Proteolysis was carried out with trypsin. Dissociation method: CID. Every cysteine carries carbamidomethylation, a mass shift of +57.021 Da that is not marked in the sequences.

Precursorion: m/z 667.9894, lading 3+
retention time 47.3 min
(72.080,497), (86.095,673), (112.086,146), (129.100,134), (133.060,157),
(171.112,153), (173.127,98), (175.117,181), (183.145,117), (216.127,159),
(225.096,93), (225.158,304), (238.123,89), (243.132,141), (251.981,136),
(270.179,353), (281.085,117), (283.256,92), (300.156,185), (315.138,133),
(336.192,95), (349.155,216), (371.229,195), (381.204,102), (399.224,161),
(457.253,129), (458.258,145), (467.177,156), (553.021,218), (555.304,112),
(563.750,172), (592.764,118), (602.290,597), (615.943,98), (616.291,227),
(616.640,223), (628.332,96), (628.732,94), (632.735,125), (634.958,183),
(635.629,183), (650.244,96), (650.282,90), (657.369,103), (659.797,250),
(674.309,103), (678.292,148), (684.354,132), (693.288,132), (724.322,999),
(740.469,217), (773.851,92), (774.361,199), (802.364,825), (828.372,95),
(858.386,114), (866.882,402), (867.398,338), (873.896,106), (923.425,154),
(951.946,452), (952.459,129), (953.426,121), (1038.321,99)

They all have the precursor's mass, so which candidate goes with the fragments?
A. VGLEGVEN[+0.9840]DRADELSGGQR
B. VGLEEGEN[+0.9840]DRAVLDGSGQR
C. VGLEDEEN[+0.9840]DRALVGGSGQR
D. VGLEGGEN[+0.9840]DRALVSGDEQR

Pick A, VGLEGVEN[+0.9840]DRADELSGGQR. b and y ions matched: 13 for A, 7 for B, 7 for C and 8 for D.

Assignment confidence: 0.90
Other candidates: VGLEGVENDRADELSGGQ[+0.9840]R (prob. 0.05)
Explained peaks, taking the likeliest candidate:
| m/z | ion |
|---|---|
| 72.080 | V immonium |
| 86.095 | L/I immonium |
| 112.086 | R-NH3 immonium |
| 129.100 | a2 |
| 171.112 | GL internal |
| 175.117 | y1 |
| 243.132 | LE internal |
| 270.179 | b3 |
| 371.229 | a4 |
| 381.204 | b4-H2O |
| 399.224 | b4 |
| 555.304 | b6 |
| 602.290 | y11(2+) |
| 634.958 | y18(3+) |
| 659.797 | y12(2+) |
| 684.354 | b7 |
| 724.322 | y13(2+) |
| 773.851 | y14(2+) |
| 802.364 | y15(2+) |
| 858.386 | y16-NH3(2+) |
| 866.882 | y16(2+) |
| 923.425 | y17(2+) |
| 951.946 | y18(2+) |